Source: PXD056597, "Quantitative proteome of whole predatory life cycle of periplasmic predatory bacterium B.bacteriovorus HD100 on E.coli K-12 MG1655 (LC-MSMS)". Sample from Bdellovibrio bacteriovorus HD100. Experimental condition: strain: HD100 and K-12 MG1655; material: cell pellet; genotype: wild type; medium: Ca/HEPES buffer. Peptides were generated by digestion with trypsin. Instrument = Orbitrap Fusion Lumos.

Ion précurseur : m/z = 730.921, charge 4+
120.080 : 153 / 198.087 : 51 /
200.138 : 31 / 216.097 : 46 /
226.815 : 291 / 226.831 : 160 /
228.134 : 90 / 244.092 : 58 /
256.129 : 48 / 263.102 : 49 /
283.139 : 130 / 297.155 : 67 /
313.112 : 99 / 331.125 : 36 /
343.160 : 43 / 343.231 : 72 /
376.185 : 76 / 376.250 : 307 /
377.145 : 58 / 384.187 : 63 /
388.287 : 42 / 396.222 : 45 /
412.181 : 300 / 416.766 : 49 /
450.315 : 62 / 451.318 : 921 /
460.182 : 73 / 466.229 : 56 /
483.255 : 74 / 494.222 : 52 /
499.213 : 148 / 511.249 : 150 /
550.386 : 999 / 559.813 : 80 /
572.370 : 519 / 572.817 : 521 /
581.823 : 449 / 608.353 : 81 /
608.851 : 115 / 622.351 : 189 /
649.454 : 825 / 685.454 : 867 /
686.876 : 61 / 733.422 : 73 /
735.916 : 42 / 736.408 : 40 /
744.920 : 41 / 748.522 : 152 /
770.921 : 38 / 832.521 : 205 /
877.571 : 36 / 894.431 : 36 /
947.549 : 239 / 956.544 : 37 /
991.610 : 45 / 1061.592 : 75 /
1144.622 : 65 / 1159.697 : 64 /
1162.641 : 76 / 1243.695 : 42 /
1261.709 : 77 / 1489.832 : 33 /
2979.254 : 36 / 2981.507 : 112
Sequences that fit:
#1 [+304.2071]-APVIFDNTVQVSVSPANEVVVK[+304.2071] (99%)
Formula: C120[13C]14H220N28[15N]4O39; Explained intensity: 68%; Bonds covered: 15 of 21; Source protein: Large ribosomal subunit protein uL6 (rplF, Q6MJ27); Protein positions: 7-28
Annotation: 451.318 [y1] | 550.386 [y2] | 649.454 [y3] | 748.522 [y4] | 877.571 [y5] | 991.610 [y6] | 1159.697 [y8] | 376.250 [b1] | 572.370 [b3] | 685.454 [b4] | 832.521 [b5] | 947.549 [b6] | 1061.592 [b7] | 1162.641 [b8] | 1261.709 [b9] | 1144.622 [b8-H2O] | 1243.695 [b9-H2O] | 198.087 [NT-H2O internal] | 200.138 [VQ-CO internal] | 216.097 [NT internal] | 228.134 [VQ internal] | 244.092 [NE internal] | 256.129 [SPA internal] | 263.102 [FD internal] | 283.139 [PAN internal] | 313.112 [DNT-H2O internal] | 331.125 [DNT internal] | 343.160 [NEV internal] | 376.185 [IFD internal] | 377.145 [FDN internal] | 412.181 [PANE internal] | 511.249 [PANEV internal] | 120.080 [Imm-F]